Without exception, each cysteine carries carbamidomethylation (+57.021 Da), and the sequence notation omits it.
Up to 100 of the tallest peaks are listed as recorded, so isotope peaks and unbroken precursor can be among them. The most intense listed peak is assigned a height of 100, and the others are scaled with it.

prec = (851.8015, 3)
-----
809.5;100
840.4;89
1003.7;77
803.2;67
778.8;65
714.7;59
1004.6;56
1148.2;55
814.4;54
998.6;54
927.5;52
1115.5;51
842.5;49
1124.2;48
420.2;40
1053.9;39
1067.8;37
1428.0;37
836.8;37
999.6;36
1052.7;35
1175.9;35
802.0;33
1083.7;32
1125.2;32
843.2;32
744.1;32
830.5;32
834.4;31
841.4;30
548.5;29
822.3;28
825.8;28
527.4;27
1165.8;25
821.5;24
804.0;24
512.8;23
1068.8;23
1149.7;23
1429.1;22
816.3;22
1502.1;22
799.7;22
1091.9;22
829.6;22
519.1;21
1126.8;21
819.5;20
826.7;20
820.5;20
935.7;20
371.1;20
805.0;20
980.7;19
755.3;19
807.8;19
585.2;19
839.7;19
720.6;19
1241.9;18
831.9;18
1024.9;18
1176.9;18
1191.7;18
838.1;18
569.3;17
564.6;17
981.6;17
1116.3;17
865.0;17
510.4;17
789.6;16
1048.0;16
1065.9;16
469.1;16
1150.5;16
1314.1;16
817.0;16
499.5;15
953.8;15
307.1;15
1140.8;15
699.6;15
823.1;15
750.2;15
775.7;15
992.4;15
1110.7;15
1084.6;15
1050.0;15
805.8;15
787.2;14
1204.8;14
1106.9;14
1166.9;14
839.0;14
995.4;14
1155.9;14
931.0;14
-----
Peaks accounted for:
mz,ion
307.1,y2+
420.2,y3+
714.7,b12++
778.8,b13++
803.2,b20+++
814.4,b14++
840.4,b7+
841.4,b7+ isotope
927.5,y7+
998.6,y8+
999.6,y8+ isotope
1003.7,b17++
1052.7,b9+
1067.8,b18++
1124.2,b19++
1149.7,y19++
1165.8,b10+
1166.9,b10+ isotope
1428.0,b12+
1429.1,b12+ isotope
Proposed peptide: VRDKLNNLVLFDKATYDKLCK 99%
Formula: C114H189N31O33S
Theoretical neutral mass: 2552.3785 Da
Mass error: +1.6 ppm
Explained intensity: 32%
Protein: Small ribosomal subunit protein eS25 (Rps25, P62852)
Protein positions: 40-60
Species: Mus musculus
Observed mass: 2552.383 Da
Order taken from the database: V1-R2, D3-N7, L8-V9, F11-D12, T15-D17

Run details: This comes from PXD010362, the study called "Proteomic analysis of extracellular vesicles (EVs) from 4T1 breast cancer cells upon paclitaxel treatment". The sample was obtained from Mus musculus. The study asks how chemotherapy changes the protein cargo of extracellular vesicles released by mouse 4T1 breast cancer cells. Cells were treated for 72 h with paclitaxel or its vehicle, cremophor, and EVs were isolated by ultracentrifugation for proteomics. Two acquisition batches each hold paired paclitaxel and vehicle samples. Recorded for this sample: strain: 4T1; material: extracellular vesicles; treatment: paclitaxel; time: 72 h; medium: EV-depleted medium with 5% FBS. Instrument = LTQ Orbitrap Elite. Fragments were measured at unit resolution, so match them within 0.5 m/z.